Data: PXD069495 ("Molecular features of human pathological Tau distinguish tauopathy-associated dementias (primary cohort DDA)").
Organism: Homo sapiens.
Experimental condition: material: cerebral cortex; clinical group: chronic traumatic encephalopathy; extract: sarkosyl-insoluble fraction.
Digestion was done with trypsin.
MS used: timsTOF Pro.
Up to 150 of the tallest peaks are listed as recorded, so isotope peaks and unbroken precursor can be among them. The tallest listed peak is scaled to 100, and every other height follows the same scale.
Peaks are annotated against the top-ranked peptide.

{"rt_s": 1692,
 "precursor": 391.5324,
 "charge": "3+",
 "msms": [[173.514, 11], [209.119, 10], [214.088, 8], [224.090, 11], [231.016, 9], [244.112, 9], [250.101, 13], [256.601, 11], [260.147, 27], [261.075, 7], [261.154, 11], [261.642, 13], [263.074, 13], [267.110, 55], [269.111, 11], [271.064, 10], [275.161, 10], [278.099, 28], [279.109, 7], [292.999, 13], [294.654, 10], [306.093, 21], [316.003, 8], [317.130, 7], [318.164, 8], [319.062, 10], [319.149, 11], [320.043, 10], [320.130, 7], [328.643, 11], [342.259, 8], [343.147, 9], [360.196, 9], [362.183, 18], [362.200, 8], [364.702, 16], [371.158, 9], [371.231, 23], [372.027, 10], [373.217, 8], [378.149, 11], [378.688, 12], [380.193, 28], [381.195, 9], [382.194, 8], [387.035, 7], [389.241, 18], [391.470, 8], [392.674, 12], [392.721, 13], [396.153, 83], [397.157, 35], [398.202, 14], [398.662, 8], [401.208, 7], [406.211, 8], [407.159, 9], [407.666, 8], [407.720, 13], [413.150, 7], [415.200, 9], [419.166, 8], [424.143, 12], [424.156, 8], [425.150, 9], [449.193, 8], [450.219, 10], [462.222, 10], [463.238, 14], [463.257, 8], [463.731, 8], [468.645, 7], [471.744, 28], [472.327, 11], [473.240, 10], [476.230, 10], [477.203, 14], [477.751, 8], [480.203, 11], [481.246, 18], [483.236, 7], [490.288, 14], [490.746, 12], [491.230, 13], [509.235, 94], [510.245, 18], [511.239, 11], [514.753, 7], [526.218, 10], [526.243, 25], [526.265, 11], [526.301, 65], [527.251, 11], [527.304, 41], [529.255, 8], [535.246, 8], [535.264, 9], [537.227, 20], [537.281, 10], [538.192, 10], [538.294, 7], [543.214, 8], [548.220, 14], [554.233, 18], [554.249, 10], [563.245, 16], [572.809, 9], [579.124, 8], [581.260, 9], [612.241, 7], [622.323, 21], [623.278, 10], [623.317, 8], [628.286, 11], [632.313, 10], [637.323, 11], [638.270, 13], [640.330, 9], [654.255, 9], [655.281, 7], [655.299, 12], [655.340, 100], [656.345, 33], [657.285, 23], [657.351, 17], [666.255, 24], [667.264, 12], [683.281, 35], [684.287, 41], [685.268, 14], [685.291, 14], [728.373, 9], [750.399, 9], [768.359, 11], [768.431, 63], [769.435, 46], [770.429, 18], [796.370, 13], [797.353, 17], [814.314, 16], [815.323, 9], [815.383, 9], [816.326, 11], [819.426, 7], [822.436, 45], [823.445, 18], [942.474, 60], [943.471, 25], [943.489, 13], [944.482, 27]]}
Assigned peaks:
- y3, 389.241
- y4, 526.301
- y5, 655.340
- y6, 768.431
- y7, 942.474
- y7²⁺, 471.744
- y3-H2O, 371.231
- y5-H2O, 637.323
- y4 isotope, 527.304
- y5 isotope, 656.345
- y5 2nd isotope, 657.351
- y6 isotope, 769.435
- y7 isotope, 943.471
- y7 2nd isotope, 944.482
Interpretation: VMC(+71.04)IEHEIK
Conf.: confident
Elemental formula: C50H85N13O15S2; Calculated monoisotopic mass: 1171.5730 Da; Share of listed intensity explained: 23%; From protein: Signal transducer and activator of transcription 1-alpha/beta (STAT1, P42224); Protein's organism: Homo sapiens; Residues whose order the peaks leave open: V1-M2, E7-K9